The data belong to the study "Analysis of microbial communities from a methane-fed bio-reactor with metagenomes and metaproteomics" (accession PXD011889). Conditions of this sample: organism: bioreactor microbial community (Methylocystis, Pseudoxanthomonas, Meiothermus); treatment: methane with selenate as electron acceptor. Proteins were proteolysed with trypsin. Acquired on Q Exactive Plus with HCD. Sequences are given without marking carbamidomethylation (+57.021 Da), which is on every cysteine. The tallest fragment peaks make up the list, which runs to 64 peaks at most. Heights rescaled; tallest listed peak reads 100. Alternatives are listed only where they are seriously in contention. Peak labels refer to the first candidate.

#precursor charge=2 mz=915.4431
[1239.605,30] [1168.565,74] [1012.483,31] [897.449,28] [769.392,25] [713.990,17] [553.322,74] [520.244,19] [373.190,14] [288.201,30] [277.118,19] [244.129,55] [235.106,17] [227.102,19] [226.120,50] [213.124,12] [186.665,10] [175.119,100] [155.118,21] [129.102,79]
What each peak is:
| m/z | ion |
|---|---|
| 175.119 | y1 |
| 288.201 | y2 |
| 553.322 | y4 |
| 769.392 | y6 |
| 897.449 | y7 |
| 1012.483 | y8 |
| 1168.565 | y10 |
| 1239.605 | y11 |
| 244.129 | b2 |
| 520.244 | b4 |
| 226.120 | b2-H2O |
| 227.102 | b2-NH3 |
| 373.190 | b3-H2O |
| 277.118 | internal-FE |
Rank 1: KDFEAAGVDQSEHQIR, high
Modifications: none; Formula: C77H120N24O28; Precursor error: +0.7 ppm; Share of listed intensity explained: 79%; Backbone bonds with an ion: 10 of 15; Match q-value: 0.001; From protein: DUF1476 domain-containing protein (LMG27198_33280, A0A9W6GWQ6); Position in protein: 101-116; Stretches of unproven order: K1-D2, F3-E4, G7-V8, S11-E12, H13-Q14